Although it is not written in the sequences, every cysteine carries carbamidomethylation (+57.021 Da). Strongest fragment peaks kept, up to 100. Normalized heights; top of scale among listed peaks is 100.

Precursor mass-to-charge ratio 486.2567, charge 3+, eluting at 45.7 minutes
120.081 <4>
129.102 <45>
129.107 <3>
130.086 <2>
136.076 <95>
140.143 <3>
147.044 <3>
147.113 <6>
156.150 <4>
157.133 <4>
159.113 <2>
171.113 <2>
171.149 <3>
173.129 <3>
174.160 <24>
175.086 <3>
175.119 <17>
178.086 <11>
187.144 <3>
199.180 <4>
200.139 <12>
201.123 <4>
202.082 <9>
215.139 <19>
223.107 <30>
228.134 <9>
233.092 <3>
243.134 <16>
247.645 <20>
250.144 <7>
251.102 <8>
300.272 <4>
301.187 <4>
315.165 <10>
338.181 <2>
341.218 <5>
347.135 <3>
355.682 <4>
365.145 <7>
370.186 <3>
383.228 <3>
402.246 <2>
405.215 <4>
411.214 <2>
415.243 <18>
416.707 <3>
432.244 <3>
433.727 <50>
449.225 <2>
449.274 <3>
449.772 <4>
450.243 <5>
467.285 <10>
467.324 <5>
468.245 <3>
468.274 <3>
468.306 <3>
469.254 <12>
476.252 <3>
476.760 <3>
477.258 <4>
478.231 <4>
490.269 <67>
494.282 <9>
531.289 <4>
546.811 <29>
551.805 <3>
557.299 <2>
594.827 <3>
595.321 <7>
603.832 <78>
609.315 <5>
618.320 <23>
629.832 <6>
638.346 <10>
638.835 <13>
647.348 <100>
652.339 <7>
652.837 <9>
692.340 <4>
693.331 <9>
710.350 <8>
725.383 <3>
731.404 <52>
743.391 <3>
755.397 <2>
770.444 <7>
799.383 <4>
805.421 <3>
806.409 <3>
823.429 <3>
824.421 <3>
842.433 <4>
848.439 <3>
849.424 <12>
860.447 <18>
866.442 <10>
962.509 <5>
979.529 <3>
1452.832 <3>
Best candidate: YSNLIGVTDYRR
Posterior probability: 70%
Other contenders: YSNLLGVTDYRR 25%
Observed mass: 1455.748 Da
Ions assigned for the leading candidate: [(136.076, "Imm-Y"), (171.113, "int IG"), (173.129, "int VT-CO"), (175.119, "y1"), (200.139, "int NL-CO"), (201.123, "int VT"), (202.082, "int SN"), (223.107, "a2"), (228.134, "int NL"), (233.092, "b2-H2O"), (247.645, "y3^2"), (251.102, "b2"), (315.165, "int SNL"), (341.218, "int NLI"), (347.135, "b3-H2O"), (355.682, "y5^2"), (365.145, "b3"), (405.215, "y6^2"), (433.727, "y7^2"), (477.258, "y3-NH3"), (478.231, "b4"), (490.269, "y8^2"), (494.282, "y3"), (546.811, "y9^2"), (594.827, "y10-H2O^2"), (595.321, "y10-NH3^2"), (603.832, "y10^2"), (609.315, "y4"), (638.346, "y11-H2O^2"), (638.835, "y11-NH3^2"), (647.348, "y11^2"), (692.340, "y5-H2O"), (693.331, "y5-NH3"), (710.350, "y5"), (849.424, "y7-NH3"), (866.442, "y7"), (962.509, "y8-NH3"), (979.529, "y8")]

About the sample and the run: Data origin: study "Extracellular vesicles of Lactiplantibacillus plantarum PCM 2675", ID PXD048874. Recorded for this sample: organism: Lactiplantibacillus plantarum; strain: PCM 2675; material: extracellular vesicles; medium: MRS agar. The protease here was trypsin. The instrument used was Q Exactive HF.